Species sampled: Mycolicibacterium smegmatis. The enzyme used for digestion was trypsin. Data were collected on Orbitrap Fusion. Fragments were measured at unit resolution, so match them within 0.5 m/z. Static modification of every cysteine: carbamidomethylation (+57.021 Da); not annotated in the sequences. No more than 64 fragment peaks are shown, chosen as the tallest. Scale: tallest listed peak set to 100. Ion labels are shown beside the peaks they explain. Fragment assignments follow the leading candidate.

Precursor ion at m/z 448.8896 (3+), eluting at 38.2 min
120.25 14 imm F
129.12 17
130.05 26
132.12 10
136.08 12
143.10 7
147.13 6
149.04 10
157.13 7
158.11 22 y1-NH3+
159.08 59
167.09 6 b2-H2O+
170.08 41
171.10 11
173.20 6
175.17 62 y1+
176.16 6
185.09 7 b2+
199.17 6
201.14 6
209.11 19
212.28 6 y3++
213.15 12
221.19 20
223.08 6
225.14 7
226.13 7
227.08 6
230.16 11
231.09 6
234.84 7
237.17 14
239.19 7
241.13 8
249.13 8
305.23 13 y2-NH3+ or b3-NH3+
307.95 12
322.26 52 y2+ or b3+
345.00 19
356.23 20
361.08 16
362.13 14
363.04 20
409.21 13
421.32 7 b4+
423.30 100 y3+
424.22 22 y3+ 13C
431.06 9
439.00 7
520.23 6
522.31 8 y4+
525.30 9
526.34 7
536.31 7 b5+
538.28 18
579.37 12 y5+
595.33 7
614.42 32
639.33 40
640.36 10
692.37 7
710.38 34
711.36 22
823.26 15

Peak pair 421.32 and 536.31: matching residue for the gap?
The two peaks differ by 114.99; this matches aspartate (D), residue mass 115.03.

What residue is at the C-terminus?
It is arginine (R).

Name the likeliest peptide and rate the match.
LAHVDDDGVTFR (firm)

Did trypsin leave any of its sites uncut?
None present.

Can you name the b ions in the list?
b2, b4 and b5.

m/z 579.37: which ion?
You are looking at y5+ at m/z 579.37, which corresponds to the last 5 residues (GVTFR), charge 1+.